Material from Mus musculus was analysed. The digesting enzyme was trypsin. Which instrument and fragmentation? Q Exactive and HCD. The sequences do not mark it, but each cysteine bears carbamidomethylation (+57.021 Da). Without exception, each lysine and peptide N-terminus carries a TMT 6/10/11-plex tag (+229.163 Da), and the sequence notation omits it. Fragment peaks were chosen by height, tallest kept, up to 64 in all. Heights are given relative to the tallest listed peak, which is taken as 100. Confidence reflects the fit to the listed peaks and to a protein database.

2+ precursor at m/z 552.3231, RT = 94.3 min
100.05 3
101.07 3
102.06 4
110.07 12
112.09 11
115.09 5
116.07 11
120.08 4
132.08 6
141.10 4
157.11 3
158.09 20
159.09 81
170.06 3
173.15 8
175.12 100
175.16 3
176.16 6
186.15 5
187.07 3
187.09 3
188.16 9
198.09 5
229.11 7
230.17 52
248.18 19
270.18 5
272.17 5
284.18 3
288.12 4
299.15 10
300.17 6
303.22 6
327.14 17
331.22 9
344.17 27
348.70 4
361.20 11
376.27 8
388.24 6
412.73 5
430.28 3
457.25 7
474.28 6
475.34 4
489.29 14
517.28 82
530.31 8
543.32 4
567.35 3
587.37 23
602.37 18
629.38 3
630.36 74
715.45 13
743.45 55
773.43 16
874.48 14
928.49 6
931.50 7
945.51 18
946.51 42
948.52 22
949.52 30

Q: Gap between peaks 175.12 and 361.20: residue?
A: Between the peaks lies a gap of 186.08, matching tryptophan (W), for which the residue mass is 186.08.

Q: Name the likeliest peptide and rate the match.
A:
- TGEILWR (prob. 99%)

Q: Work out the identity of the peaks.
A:
- y1, 175.12
- y2, 361.20
- y3, 474.28
- y4, 587.37
- y6, 773.43
- b1, 331.22
- b2, 388.24
- b3, 517.28
- b4, 630.36
- b5, 743.45
- y1-H2O, 157.11
- y1-NH3, 158.09
- y2-NH3, 344.17
- y3-NH3, 457.25
- a1, 303.22
- a3, 489.29
- a4, 602.37
- a5, 715.45
- prec-H2O++, 543.32
- int. GE, 187.07
- int. LW-CO, 272.17
- int. LW, 300.17
- immonium E, 102.06
- immonium R-NH3, 112.09
- immonium W, 159.09
- cleaved tag, 230.17

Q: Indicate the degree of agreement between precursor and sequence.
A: -1.9 ppm, based on a calculated m/z of 552.3242.

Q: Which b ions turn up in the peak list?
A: b1, b2, b3, b4 and b5.

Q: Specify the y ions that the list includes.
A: y1, y2, y3, y4 and y6.

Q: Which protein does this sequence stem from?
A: ER membrane protein complex subunit 1 (Emc1, Q8C7X2), residues 71 to 77.